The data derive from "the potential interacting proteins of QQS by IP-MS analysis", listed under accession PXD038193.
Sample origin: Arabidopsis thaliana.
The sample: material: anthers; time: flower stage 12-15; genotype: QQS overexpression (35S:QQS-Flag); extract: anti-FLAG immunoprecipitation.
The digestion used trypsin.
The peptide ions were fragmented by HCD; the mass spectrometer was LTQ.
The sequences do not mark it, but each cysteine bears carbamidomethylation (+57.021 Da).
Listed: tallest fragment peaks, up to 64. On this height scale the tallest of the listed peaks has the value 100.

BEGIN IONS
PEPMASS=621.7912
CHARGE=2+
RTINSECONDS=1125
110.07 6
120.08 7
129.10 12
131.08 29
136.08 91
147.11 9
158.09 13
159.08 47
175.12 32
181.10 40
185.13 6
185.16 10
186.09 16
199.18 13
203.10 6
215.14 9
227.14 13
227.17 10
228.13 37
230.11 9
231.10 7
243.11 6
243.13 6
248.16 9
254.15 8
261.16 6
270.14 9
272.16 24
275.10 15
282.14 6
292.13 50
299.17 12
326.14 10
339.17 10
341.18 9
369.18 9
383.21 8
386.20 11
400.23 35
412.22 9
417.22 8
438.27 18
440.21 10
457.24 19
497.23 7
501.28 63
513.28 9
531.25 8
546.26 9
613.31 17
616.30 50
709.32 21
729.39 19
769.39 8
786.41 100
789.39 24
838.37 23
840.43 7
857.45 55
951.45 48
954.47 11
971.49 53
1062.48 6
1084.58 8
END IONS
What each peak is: {"y1": 175.12, "y3": 417.22, "y4": 546.26, "y5": 709.32, "y6": 838.37, "y7": 951.45, "b2": 292.13, "y1-NH3": 158.09, "y8-NH3": 1062.48, "y8-H2O(2+)": 531.25, "b2-NH3": 275.10, "Imm-Y": 136.08}
Sequence: YQLEYEQNR - almost certain
Modified residues: none
Error: +0.1 ppm
Bonds covered: 6 of 8